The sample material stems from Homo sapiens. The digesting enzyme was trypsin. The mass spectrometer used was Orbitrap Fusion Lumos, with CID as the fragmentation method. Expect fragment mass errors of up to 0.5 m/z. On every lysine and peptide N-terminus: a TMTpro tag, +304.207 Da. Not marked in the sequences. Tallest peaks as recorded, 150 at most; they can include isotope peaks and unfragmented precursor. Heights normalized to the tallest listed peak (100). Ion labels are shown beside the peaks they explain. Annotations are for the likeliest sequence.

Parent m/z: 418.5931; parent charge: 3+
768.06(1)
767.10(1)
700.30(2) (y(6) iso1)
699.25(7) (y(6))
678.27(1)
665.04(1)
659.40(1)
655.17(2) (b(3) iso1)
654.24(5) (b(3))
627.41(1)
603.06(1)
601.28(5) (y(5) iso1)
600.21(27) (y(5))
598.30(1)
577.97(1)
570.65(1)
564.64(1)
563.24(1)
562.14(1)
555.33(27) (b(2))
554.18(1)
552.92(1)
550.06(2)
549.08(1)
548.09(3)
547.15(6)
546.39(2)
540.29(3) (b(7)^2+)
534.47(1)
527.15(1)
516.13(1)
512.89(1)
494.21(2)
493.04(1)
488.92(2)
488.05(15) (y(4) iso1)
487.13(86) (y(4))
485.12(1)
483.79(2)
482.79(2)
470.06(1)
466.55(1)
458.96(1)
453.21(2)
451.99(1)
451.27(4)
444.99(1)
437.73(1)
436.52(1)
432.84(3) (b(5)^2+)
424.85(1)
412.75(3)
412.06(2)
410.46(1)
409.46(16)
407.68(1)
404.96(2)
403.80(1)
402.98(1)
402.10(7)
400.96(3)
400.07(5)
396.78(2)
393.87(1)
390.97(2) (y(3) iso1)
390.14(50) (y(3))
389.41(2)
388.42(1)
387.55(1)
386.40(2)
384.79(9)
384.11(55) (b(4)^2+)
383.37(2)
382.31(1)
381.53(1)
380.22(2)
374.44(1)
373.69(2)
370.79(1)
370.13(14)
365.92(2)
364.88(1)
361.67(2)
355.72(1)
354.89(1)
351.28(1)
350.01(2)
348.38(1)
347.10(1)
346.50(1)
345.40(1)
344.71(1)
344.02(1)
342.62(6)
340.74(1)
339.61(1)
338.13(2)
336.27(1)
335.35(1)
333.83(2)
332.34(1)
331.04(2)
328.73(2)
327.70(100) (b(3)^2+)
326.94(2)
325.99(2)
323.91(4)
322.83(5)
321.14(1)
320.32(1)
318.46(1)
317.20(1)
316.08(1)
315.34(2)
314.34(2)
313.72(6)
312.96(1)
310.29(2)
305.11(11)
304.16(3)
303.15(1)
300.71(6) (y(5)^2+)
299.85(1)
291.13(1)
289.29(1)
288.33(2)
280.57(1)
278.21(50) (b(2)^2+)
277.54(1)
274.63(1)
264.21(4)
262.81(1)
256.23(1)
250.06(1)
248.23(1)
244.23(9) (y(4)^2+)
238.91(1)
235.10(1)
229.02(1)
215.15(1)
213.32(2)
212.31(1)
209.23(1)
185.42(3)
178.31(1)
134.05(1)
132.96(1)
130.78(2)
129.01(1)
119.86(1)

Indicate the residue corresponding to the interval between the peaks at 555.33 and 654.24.
The gap amounts to 98.91; the matching residue is valine (V) at residue mass 99.07.

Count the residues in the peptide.
8 residues in total.

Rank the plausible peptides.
{"IHVLPTNR": "confident"}

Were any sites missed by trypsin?
It has none.

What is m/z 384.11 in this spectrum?
The peak at m/z 384.11 is assigned to b(4)^2+, which represents the first 4 residues (IHVL), charge 2+.

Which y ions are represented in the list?
y3, y4, y5 and y6.

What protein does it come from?
KAT8 regulatory NSL complex subunit 2 (KANSL2, Q9H9L4), residues 6 to 13.